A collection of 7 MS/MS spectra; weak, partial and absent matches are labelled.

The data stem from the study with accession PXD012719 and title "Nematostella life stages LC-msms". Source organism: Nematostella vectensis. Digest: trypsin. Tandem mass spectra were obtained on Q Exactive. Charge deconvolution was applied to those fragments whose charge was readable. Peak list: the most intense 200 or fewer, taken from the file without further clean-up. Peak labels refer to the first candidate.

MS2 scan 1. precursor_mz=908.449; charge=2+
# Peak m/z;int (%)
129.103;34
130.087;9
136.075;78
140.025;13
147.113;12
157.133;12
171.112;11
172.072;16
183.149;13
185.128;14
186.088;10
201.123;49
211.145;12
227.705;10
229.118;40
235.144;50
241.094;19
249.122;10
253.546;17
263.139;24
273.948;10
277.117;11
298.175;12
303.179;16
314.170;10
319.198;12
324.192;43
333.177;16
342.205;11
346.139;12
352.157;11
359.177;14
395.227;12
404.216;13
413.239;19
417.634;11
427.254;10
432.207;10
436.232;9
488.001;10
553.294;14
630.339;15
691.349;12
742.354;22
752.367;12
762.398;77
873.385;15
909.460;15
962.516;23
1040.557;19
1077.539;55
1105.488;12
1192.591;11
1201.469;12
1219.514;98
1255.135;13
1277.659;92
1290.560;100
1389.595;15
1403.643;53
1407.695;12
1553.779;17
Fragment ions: 129.103 is y1-H2O, 130.087 is y1-NH3, 136.075 is immonium Y, 147.113 is y1, 235.144 is a2, 263.139 is b2, 333.177 is y3, 404.216 is y4, 762.398 is y8, 962.516 is y10, 1077.539 is y11, 1277.659 is y13, 1553.779 is y15
Candidate: VYFESLDSLASSLAGEK
ID confidence: 0.90
Likely co-fragmented peptide: EVLALANTMMYFEQR/2 at m/z 908.44, with 229.118 is b2, 303.179 is y2, 342.205 is b3, 413.239 is b4, 742.354 is y5, 1105.488 is y8, 1290.560 is y10, 1403.643 is y11

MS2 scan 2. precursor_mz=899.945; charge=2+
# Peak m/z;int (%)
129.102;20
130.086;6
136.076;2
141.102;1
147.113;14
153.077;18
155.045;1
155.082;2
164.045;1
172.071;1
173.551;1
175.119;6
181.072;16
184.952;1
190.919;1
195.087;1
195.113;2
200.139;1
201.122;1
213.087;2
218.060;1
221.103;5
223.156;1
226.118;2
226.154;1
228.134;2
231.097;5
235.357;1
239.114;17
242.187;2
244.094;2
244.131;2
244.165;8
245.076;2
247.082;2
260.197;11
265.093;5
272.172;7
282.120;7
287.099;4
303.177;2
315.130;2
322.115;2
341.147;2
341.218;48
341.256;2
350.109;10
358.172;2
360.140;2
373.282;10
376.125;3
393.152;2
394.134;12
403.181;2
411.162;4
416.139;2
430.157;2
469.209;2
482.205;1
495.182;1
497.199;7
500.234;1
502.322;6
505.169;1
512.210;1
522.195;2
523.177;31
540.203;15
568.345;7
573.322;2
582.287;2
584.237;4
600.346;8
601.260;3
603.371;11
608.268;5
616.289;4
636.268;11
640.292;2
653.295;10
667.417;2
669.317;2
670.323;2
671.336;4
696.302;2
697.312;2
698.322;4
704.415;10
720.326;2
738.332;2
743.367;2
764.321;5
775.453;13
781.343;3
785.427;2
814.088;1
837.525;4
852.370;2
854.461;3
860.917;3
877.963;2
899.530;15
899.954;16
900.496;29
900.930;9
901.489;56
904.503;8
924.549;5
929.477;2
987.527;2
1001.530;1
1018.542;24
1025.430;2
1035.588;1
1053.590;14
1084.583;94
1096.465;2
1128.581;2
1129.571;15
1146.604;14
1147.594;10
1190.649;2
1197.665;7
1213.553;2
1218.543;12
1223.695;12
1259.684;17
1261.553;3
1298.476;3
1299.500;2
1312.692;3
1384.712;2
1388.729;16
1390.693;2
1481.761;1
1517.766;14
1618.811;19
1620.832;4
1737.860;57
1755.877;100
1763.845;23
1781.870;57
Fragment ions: 129.102 is y1-H2O, 130.086 is y1-NH3, 147.113 is y1, 153.077 is a1, 181.072 is b1, 242.187 is y2-H2O, 260.197 is y2, 282.120 is b2, 315.130 is int NEA, 360.140 is int TEE, 373.282 is y3, 393.152 is b3-H2O, 403.181 is int EATT, 411.162 is b3, 500.234 is int EEIQ, 502.322 is y4, 512.210 is a4, 522.195 is b4-H2O, 540.203 is b4, 603.371 is y5, 653.295 is b5, 704.415 is y6, 764.321 is b6-NH3, 775.453 is y7, 781.343 is b6, 904.503 is y8, 1018.542 is y9, 1128.581 is y10-H2O, 1129.571 is y10-NH3, 1146.604 is y10, 1259.684 is y11, 1388.729 is y12, 1517.766 is y13, 1618.811 is y14
Candidate: [Carbamyl]-HTEEIQNEATTELLK
ID confidence: 0.90

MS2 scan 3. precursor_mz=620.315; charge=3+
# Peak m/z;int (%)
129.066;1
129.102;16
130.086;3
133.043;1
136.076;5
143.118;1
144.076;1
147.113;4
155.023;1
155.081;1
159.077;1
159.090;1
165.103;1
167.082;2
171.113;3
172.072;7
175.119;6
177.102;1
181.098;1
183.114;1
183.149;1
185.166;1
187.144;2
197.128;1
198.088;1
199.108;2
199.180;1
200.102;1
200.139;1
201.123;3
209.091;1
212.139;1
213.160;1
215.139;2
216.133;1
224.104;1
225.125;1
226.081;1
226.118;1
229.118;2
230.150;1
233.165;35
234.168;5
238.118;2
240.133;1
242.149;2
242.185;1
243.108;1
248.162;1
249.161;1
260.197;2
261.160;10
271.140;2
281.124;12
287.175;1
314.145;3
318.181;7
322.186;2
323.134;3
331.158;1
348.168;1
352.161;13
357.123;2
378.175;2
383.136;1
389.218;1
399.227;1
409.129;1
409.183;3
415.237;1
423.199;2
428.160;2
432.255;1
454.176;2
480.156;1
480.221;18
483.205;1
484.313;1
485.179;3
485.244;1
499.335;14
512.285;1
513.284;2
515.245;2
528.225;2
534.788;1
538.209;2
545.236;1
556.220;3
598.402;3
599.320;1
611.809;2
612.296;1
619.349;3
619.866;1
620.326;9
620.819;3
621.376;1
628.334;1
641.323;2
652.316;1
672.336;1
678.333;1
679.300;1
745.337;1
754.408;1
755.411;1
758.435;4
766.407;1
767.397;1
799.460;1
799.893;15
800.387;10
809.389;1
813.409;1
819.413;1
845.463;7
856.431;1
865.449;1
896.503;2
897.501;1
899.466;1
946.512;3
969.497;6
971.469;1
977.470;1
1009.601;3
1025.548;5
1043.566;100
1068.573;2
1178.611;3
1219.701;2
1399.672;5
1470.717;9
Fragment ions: 129.066 is int GA, 133.043 is immonium C(cam), 143.118 is int LG-CO, 171.113 is int LG, 175.119 is y1, 181.098 is int PT-H2O, 197.128 is int VP, 199.108 is int PT, 200.102 is int GAA, 226.081 is int AGN[Ammonia-loss], 233.165 is a2, 234.168 is a2 iso1, 242.149 is int LGA, 261.160 is b2, 318.181 is b3, 357.123 is int GN[Ammonia-loss]AM, 389.218 is b4, 499.335 is y4, 513.284 is y9-H2O^2, 545.236 is int PTSC[Carbamidomethyl]V, 598.402 is y5, 758.435 is y6, 799.893 is y16^2, 845.463 is y7, 856.431 is y17^2, 946.512 is y8, 1025.548 is y9-H2O, 1043.566 is y9, 1399.672 is y13, 1470.717 is y14
Candidate: FLGAAGN[Ammonia-loss]AMPTSC[Carbamidomethyl]VPVKR
ID confidence: 0.70
Also possible: another sequence or form, 0.30

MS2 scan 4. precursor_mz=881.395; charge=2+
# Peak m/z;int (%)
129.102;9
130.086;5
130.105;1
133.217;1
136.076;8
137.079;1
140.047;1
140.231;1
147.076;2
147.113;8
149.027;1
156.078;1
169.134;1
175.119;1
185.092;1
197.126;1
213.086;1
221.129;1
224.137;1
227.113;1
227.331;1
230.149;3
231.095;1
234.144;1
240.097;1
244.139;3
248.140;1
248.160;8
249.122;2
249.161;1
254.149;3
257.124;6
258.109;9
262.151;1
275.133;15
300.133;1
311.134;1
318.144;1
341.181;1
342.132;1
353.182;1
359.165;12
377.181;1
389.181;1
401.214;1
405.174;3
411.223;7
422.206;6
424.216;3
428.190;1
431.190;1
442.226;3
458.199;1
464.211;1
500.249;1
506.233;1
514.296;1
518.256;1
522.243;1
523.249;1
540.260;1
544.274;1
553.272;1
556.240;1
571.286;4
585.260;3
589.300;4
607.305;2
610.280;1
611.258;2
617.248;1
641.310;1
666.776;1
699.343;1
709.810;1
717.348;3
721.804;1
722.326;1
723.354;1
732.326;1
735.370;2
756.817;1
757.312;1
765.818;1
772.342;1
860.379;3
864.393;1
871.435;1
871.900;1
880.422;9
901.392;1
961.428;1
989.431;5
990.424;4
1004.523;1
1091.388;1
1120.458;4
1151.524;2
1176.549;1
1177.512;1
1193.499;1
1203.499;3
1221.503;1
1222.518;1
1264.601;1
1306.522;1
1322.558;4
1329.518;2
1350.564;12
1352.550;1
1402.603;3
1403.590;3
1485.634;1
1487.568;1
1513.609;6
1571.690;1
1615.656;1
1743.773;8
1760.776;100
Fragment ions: 129.102 is y1-H2O, 130.086 is y1-NH3, 130.105 is y1-H2O iso1, 136.076 is immonium Y, 137.079 is immonium Y iso1, 147.113 is y1, 227.113 is b2-NH3, 230.149 is y2-H2O, 244.139 is b2, 248.160 is y2, 249.161 is y2 iso1, 342.132 is b3-NH3, 359.165 is b3, 405.174 is int EFQ, 411.223 is y3, 522.243 is y4-H2O, 523.249 is y4-NH3, 540.260 is y4, 585.260 is b5, 611.258 is b10^2, 641.310 is y5, 666.776 is b11-H2O^2, 732.326 is b6, 772.342 is y6, 860.379 is b7, 871.900 is p-H2O^2, 901.392 is y7, 961.428 is a8, 989.431 is b8, 1120.458 is b9, 1203.499 is b10-H2O, 1221.503 is b10, 1322.558 is a11, 1350.564 is b11, 1402.603 is y11, 1513.609 is b12, 1760.776 is p
Candidate: SRDPEFQEMTEYTK as its M+1 isotope
ID confidence: 0.99

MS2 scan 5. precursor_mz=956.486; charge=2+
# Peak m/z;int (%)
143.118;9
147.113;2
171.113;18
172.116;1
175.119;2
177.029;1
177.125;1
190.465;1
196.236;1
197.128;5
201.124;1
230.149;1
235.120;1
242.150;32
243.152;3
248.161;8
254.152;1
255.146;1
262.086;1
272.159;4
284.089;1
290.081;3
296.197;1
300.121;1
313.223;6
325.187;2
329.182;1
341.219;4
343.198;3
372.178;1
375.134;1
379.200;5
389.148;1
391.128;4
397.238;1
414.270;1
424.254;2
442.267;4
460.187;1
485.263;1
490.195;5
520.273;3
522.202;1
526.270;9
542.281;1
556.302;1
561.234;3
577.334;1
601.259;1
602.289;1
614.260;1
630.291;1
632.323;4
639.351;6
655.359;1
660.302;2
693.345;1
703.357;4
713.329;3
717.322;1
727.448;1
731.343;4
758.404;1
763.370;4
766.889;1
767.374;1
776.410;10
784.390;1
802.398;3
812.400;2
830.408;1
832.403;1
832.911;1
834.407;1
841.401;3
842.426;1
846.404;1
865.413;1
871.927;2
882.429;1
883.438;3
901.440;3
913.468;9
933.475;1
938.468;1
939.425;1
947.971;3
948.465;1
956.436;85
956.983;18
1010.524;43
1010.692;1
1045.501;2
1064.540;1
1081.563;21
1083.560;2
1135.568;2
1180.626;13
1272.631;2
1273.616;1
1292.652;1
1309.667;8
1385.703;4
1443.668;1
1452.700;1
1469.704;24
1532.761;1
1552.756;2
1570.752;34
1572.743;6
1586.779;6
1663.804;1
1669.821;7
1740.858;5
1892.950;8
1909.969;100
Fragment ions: 143.118 is a2, 147.113 is y1, 171.113 is b2, 172.116 is b2 iso1, 201.124 is int VT, 230.149 is y2-H2O, 235.120 is int PH, 242.150 is b3, 243.152 is b3 iso1, 248.161 is y2, 254.152 is int AVT-H2O, 262.086 is int TC[Carbamidomethyl], 272.159 is int AVT, 290.081 is int C[Carbamidomethyl]E, 313.223 is a4, 341.219 is b4, 372.178 is int PHH, 379.200 is y3, 389.148 is int C[Carbamidomethyl]EV, 391.128 is int TC[Carbamidomethyl]E, 414.270 is a5, 424.254 is b5-H2O, 442.267 is b5, 460.187 is int C[Carbamidomethyl]EVA, 485.263 is int PHHL, 490.195 is int VTC[Carbamidomethyl]E, 526.270 is y4, 639.351 is y5, 713.329 is b7-H2O, 731.343 is b7, 758.404 is y6-H2O, 763.370 is int PHHLFM, 766.889 is b14^2, 776.410 is y6, 812.400 is b8-H2O, 830.408 is b8, 832.403 is b15^2, 832.911 is b15^2 iso1, 883.438 is b9-H2O, 901.440 is b9, 913.468 is y7, 1010.524 is y8, 1064.540 is y9-NH3, 1081.563 is y9, 1135.568 is b11, 1180.626 is y10, 1292.652 is y11-NH3, 1309.667 is y11, 1385.703 is b13, 1469.704 is y12, 1532.761 is b14, 1570.752 is y13, 1663.804 is b15, 1669.821 is y14, 1740.858 is y15
Candidate: GLAVTC[Carbamidomethyl]EVAPHHLFMTK as its M+1 isotope
ID confidence: 0.99

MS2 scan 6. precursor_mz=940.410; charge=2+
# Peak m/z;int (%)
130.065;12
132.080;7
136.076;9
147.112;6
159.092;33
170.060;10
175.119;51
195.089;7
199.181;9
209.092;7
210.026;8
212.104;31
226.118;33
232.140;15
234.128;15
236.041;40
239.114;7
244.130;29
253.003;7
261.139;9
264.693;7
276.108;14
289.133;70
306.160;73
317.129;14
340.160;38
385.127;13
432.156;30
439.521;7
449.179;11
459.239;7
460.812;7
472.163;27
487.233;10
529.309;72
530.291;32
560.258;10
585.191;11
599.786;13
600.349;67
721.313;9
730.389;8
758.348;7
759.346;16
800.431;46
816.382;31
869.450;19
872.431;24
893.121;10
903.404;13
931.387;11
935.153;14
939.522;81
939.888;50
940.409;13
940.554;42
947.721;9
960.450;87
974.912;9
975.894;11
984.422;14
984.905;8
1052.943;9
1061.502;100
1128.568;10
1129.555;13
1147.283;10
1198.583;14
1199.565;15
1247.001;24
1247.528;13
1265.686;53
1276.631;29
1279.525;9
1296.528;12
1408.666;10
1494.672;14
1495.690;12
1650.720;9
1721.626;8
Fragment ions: 175.119 is y1, 385.127 is b3, 459.239 is y3, 472.163 is b4, 530.291 is y4, 585.191 is b5-H2O, 759.346 is y6, 816.382 is y13^2, 872.431 is y7, 931.387 is p-NH3^2, 1129.555 is y9, 1276.631 is y10, 1494.672 is y12
Candidate: SC[Carbamidomethyl]HSMFQQ[Deamidated]INDAFHR as its M+1 isotope
ID confidence: 0.35
Also possible: SC[Carbamidomethyl]HSMFQ[Deamidated]QINDAFHR as its M+1 isotope, 0.30; another sequence or form, 0.35

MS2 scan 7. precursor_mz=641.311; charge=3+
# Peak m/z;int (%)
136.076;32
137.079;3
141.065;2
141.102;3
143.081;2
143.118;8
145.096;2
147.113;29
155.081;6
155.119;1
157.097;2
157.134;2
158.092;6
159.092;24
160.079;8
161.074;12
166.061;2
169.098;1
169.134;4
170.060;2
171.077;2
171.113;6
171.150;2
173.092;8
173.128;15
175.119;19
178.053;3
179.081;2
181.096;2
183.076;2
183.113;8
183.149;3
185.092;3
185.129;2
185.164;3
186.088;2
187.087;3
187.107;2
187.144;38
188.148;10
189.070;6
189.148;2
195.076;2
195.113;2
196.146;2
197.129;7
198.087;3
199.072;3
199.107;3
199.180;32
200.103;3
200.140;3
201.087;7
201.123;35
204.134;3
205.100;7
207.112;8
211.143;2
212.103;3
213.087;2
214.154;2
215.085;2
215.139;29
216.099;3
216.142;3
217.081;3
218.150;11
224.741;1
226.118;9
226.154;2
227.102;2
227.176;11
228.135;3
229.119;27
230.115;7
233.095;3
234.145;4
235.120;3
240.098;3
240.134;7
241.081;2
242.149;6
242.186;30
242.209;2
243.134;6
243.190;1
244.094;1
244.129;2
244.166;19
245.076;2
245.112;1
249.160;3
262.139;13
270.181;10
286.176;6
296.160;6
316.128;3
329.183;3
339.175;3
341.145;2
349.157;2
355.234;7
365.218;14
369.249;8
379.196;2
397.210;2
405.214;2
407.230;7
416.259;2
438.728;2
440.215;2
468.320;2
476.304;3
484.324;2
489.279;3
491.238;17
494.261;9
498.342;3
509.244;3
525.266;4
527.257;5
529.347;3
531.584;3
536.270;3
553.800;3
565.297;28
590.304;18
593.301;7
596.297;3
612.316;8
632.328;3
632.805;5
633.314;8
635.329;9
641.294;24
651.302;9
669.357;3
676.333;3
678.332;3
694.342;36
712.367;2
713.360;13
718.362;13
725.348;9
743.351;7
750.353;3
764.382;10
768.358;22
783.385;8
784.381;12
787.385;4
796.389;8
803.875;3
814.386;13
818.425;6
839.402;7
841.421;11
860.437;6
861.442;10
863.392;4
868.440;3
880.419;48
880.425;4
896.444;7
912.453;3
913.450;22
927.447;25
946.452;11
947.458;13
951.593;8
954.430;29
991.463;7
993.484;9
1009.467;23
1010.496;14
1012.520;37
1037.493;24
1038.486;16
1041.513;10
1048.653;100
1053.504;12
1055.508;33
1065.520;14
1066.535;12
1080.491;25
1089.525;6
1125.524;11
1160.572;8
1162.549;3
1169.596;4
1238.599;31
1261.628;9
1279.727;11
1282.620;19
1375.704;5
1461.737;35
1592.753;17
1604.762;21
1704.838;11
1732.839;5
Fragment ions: 147.113 is y1, 159.092 is immonium W, 161.074 is a2, 183.113 is y3^2, 189.070 is b2, 200.140 is y2-H2O, 201.123 is y2-NH3, 218.150 is y2, 296.160 is int PPT, 365.218 is y3, 397.210 is int PPTT, 494.261 is y4, 525.266 is int PPTTQ, 565.297 is y5, 612.316 is b6, 676.333 is y6-H2O, 694.342 is y6, 713.360 is b7, 841.421 is b8, 863.392 is y7-NH3, 880.419 is y7, 912.453 is b9, 913.450 is b9 iso1, 991.463 is y8-H2O, 1009.467 is y8, 1041.513 is b10, 1080.491 is y9, 1604.762 is y14, 1732.839 is y15
Candidate: GMKPPTTQAEWEAEFAK as its M+1 isotope
ID confidence: 0.99